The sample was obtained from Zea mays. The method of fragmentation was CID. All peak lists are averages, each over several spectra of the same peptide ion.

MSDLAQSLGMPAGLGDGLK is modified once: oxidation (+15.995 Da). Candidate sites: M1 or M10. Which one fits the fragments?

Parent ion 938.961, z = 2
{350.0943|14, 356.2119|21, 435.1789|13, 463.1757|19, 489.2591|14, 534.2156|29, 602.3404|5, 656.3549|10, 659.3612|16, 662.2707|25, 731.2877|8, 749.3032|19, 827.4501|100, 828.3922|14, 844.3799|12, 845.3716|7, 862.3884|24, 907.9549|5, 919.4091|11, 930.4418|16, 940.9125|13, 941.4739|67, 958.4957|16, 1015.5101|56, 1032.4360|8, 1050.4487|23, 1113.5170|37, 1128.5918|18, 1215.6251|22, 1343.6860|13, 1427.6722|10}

The evidence from b5 at 534.2156, b6 at 662.2707 and y11 at 1015.5101 fits M1 and not M10. The modified residue is M1: M[Oxidation]SDLAQSLGMPAGLGDGLK.

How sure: 0.99
Fragment assignments: 489.2591 -> y5, 602.3404 -> y6, 659.3612 -> y7, 827.4501 -> y9, 958.4957 -> y10, 1015.5101 -> y11, 1128.5918 -> y12, 1215.6251 -> y13, 1343.6860 -> y14, 350.0943 -> b3, 463.1757 -> b4, 534.2156 -> b5, 662.2707 -> b6, 749.3032 -> b7, 862.3884 -> b8, 919.4091 -> b9, 1050.4487 -> b10, 941.4739 -> y10-NH3, 731.2877 -> b7-H2O, 844.3799 -> b8-H2O, 845.3716 -> b8-NH3, 1032.4360 -> b10-H2O, 1427.6722 -> b15-H2O, 435.1789 -> a4, 930.4418 -> p-NH3++